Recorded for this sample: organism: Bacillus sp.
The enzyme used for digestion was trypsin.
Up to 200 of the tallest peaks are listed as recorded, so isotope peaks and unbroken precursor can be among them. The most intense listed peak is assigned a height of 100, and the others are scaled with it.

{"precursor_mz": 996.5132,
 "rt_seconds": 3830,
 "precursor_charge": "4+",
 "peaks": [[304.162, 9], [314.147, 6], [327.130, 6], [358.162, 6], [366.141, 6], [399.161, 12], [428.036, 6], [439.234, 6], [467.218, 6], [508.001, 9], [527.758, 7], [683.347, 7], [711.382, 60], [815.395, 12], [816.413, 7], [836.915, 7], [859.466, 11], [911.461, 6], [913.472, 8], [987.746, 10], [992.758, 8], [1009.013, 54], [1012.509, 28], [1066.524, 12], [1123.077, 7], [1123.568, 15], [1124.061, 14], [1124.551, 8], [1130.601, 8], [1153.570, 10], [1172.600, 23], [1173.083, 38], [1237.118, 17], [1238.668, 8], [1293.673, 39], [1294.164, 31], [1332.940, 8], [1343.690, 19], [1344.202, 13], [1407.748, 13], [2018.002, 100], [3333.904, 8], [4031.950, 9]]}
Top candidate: QQSIKDIEEVQVLEVIDHHRIANFETAEPLYYR - good
PTMs: none
Matched intensity: 48%
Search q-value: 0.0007
Order not shown by the fragments: Q1-V12, H18-E25, A27-E28, P29-R33
Annotation: 711.382 y5 | 1009.013 y16^2 | 1293.673 y21^2 | 1294.164 y21^2 13C | 1012.509 y8 | 1172.600 y19^2 | 1237.118 y20^2 | 1123.568 y9-H2O | 1066.524 y17^2 | 1153.570 b10-NH3 | 1123.077 y18^2 | 527.758 b9-NH3^2 | 683.347 b6-NH3 | 911.461 y7 | 327.130 b3-NH3 | 358.162 internal DIE | 439.234 b4-H2O